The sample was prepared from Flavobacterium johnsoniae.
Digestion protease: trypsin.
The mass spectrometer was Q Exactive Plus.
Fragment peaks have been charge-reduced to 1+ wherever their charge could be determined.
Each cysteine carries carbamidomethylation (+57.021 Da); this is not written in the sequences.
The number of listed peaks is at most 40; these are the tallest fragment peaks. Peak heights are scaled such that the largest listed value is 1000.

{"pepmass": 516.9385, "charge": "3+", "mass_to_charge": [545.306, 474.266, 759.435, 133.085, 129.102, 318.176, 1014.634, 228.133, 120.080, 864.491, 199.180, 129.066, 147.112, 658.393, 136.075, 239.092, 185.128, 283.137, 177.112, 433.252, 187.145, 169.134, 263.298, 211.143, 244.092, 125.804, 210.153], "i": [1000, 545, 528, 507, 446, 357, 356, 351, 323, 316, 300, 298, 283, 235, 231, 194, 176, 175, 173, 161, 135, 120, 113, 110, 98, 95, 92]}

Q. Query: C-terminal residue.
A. K (lysine).

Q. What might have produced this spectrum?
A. GADTFNALTIAGVGNK 0.99

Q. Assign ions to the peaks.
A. 120.080 [F immonium] | 129.066 [b2] | 129.102 [y1-H2O] | 147.112 [y1] | 185.128 [internal AL] | 228.133 [internal AGV] | 244.092 [b3] | 318.176 [y3] | 474.266 [y5] | 545.306 [y6] | 658.393 [y7] | 759.435 [y8]

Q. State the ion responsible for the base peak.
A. The peak at m/z 545.306 is assigned to y6, which represents the last 6 residues (AGVGNK), charge 1+.

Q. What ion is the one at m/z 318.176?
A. The ion y3 gives the peak at m/z 318.176; it corresponds to the last 3 residues (GNK), charge 1+.

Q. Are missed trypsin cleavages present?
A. It has none.